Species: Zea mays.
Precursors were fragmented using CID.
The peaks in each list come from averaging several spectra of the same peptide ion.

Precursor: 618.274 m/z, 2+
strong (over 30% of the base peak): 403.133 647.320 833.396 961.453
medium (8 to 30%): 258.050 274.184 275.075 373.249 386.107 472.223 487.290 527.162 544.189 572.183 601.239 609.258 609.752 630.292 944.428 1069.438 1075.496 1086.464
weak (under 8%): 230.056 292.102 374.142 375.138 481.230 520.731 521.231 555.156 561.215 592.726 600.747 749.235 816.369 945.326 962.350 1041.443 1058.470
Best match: C(cam)NQWC(cam)NVVR (firm, 99%)
Modified residues: carbamidomethylation on C1 and carbamidomethylation on C5
Intensity explained: 81%
Order not fixed by the main ion series: V8-R9
Fragment matches:
258.050 → b(2)-17
274.184 → y(2)
275.075 → b(2)
373.249 → y(3)
374.142 → int C(cam)NV
375.138 → a(3)
386.107 → b(3)-17
403.133 → b(3)
481.230 → y(7)^2
487.290 → y(4)
572.183 → b(4)-17
609.258 → p-18^2
609.752 → p-17^2
630.292 → y(5)-17
647.320 → y(5)
749.235 → b(5)
816.369 → y(6)-17
833.396 → y(6)
944.428 → y(7)-17
945.326 → b(7)-17
961.453 → y(7)
962.350 → b(7)
1058.470 → y(8)-17
1075.496 → y(8)